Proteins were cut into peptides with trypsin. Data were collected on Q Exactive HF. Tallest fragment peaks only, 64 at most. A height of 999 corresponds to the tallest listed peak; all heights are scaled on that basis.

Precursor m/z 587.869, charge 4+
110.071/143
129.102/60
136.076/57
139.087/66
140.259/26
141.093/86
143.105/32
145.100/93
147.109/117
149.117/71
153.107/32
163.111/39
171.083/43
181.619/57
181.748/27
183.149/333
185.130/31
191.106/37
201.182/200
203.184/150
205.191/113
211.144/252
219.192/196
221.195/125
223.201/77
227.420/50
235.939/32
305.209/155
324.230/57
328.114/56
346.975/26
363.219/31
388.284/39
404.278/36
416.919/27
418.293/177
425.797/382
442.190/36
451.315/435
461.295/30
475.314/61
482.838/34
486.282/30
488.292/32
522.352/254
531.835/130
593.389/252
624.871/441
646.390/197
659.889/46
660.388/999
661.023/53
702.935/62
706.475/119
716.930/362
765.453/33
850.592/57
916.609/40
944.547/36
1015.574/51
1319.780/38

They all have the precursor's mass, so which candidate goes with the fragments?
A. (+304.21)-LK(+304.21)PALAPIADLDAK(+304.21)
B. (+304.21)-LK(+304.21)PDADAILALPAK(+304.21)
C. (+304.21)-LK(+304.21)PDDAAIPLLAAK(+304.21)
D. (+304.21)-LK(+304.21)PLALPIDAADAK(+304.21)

(+304.21)-LK(+304.21)PDDAAIPLLAAK(+304.21) (C).

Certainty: 99%
Ion assignments:
m/z 451.315: y1
m/z 522.352: y2
m/z 593.389: y3
m/z 706.475: y4
m/z 916.609: y6
m/z 418.293: b1
m/z 850.592: b2
m/z 425.797: b2++
m/z 531.835: b4++
m/z 624.871: b6++
m/z 1319.780: b7
m/z 660.388: b7++
m/z 716.930: b8++
m/z 765.453: b9++
m/z 183.149: internal-IP-CO
m/z 211.144: internal-IP
m/z 328.114: internal-PDD
m/z 305.209: cleaved tag